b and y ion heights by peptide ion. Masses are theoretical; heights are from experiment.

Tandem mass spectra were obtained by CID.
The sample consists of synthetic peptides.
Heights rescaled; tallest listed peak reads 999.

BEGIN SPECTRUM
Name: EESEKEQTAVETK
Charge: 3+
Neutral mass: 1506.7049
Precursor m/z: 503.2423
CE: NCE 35
#          m/e        Relative   Ion
===========================================
1          476.271    999        y4
2          648.356    639        y6
3          517.280    583        y9^2+
4          547.309    536        y5
5          625.317    527        y11^2+
6          248.160    221        y2
7          377.203    194        y3
8          581.801    185        y10^2+
9          481.209    137        b8^2+
10         324.682    133        y6^2+
11         388.711    105        y7^2+
12         274.158    103        y5^2+
13         259.092    93         b2
14         630.783    81         b11^2+
15         453.232    75         y8^2+
16         238.639    66         y4^2+
17         776.415    49         y7
18         603.262    49         b5
19         475.167    43         b4
20         346.124    39         b3
21         566.262    33         b10^2+
22         732.305    30         b6
23         681.307    26         b12^2+
24         516.728    22         b9^2+
25         366.656    16         b6^2+
26         302.135    11         b5^2+
27         147.113    9          y1
28         905.457    6          y8
29         1032.448   5          b9
30         860.363    3          b7
31         189.105    2          y3^2+
32         1162.595   2          y10
33         1033.552   2          y9
END SPECTRUM

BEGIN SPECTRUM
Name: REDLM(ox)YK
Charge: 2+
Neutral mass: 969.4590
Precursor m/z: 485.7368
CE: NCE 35
#          m/e        Relative   Ion
===========================================
1          401.178    999        b3
2          570.296    682        y4
3          661.297    572        b5
4          824.361    550        b6
5          310.176    297        y2
6          412.684    219        b6^2+
7          457.212    199        y3
8          514.262    173        b4
9          814.365    103        y6
10         147.113    102        y1
11         331.152    76         b5^2+
12         685.323    73         y5
13         286.151    58         b2
14         343.165    10         y5^2+
END SPECTRUM

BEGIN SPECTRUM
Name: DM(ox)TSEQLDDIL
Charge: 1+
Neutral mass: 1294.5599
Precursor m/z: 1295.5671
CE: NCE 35
#          m/e        Relative   Ion
===========================================
1          1164.473   999        b10
2          1051.388   178        b9
3          1033.505   106        y9
4          821.335    102        b7
5          936.362    98         b8
6          708.250    37         b6
7          716.383    24         y6
8          845.425    11         y7
9          580.192    8          b5
10         932.457    7          y8
11         588.324    6          y5
12         1180.540   5          y10
13         451.149    3          b4
14         475.240    1          y4
15         364.117    1          b3
END SPECTRUM

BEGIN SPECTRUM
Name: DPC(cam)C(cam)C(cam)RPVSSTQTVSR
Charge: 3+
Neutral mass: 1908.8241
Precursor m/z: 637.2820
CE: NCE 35
#          m/e        Relative   Ion
===========================================
1          566.720    999        b9^2+
2          769.364    951        y13^2+
3          849.280    796        b6
4          849.379    796        y14^2+
5          689.349    564        y12^2+
6          609.333    324        y11^2+
7          865.437    291        y8
8          523.204    271        b8^2+
9          610.236    213        b10^2+
10         778.405    204        y7
11         590.326    201        y5
12         462.267    185        y4
13         425.144    172        b6^2+
14         691.373    141        y6
15         724.789    129        b12^2+
16         531.283    113        y10^2+
17         1061.559   107        y10
18         373.118    97         b3
19         473.670    82         b7^2+
20         533.148    79         b4
21         361.219    62         y3
22         660.760    62         b11^2+
23         775.313    48         b13^2+
24         262.151    47         y2
25         1045.401   43         b8
26         693.179    41         b5
27         213.087    37         b2
28         964.506    33         y9
29         868.363    20         b15^2+
30         346.190    19         y6^2+
31         295.666    18         y5^2+
32         1219.465   15         b10
33         433.222    15         y8^2+
34         824.847    12         b14^2+
35         389.706    11         y7^2+
36         897.906    8          y15^2+
37         1320.513   8          b11
38         1132.433   8          b9
39         946.333    8          b7
40         181.113    4          y3^2+
41         1217.660   1          y11
END SPECTRUM

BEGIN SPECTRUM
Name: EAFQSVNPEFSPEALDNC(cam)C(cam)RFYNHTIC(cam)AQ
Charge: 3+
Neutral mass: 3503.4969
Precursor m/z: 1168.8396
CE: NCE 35
#          m/e        Relative   Ion
===========================================
1          776.357    999        b7
2          986.417    904        y15^2+
3          662.314    636        b6
4          873.410    472        b8
5          1149.521   401        b10
6          1236.553   299        b11
7          476.214    253        b4
8          843.378    224        y7
9          1743.715   213        y13
10         1002.453   211        b9
11         563.246    209        b5
12         729.335    197        y6
13         1006.441   173        y8
14         815.340    150        y12^2+
15         1462.649   146        b13
16         1153.510   131        y9
17         378.144    118        y3
18         655.309    117        y10^2+
19         1629.672   114        y12
20         1309.611   111        y10
21         348.155    93         b3
22         1646.770   92         b15
23         577.258    76         y9^2+
24         1333.606   70         b12
25         1533.686   67         b14
26         592.276    64         y5
27         735.324    62         y11^2+
28         1761.797   50         b16
29         491.228    42         y4
30         365.171    40         y6^2+
31         1858.742   27         y14
32         422.193    27         y7^2+
33         1875.840   26         b17
34         1688.234   11         y28^2+
END SPECTRUM

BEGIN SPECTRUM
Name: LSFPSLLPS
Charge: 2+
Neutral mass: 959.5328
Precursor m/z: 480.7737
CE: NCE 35
#          m/e        Relative   Ion
===========================================
1          758.445    999        b7
2          645.361    799        b6
3          316.187    773        y3
4          203.103    757        y2
5          613.356    172        y6
6          445.245    85         b4
7          516.303    81         y5
8          760.424    68         y7
9          348.192    44         b3
10         201.123    32         b2
11         855.497    28         b8
12         532.277    9          b5
13         847.456    7          y8
END SPECTRUM

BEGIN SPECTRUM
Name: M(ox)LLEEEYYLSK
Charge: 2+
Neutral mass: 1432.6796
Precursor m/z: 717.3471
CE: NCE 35
#          m/e        Relative   Ion
===========================================
1          1060.483   999        y8
2          1173.567   738        y9
3          931.441    501        y7
4          374.211    370        b3
5          261.127    234        b2
6          802.398    219        y6
7          510.292    172        y4
8          673.356    161        y5
9          1200.549   136        b9
10         503.253    126        b4
11         1087.465   102        b8
12         347.229    93         y3
13         924.402    82         b7
14         234.145    75         y2
15         632.296    66         b5
16         1287.581   54         b10
17         761.339    54         b6
18         1286.651   32         y10
19         587.287    28         y9^2+
20         643.829    5          y10^2+
21         530.745    1          y8^2+
22         466.224    1          y7^2+
23         337.181    1          y5^2+
END SPECTRUM

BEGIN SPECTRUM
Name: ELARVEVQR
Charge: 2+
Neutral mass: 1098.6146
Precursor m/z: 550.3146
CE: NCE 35
#          m/e        Relative   Ion
===========================================
1          485.793    999        y8^2+
2          402.246    471        y3
3          698.383    393        b6
4          630.357    375        y5
5          925.510    313        b8
6          531.289    243        y4
7          797.452    196        b7
8          175.119    165        y1
9          470.272    100        b4
10         569.341    65         b5
11         303.178    61         y2
12         429.251    57         y7^2+
13         393.733    39         y6^2+
14         243.134    27         b2
15         399.229    12         b7^2+
16         285.174    10         b5^2+
17         463.259    9          b8^2+
18         314.171    6          b3
19         857.495    4          y7
20         786.458    3          y6
21         315.682    2          y5^2+
22         266.148    1          y4^2+
23         970.579    1          y8
END SPECTRUM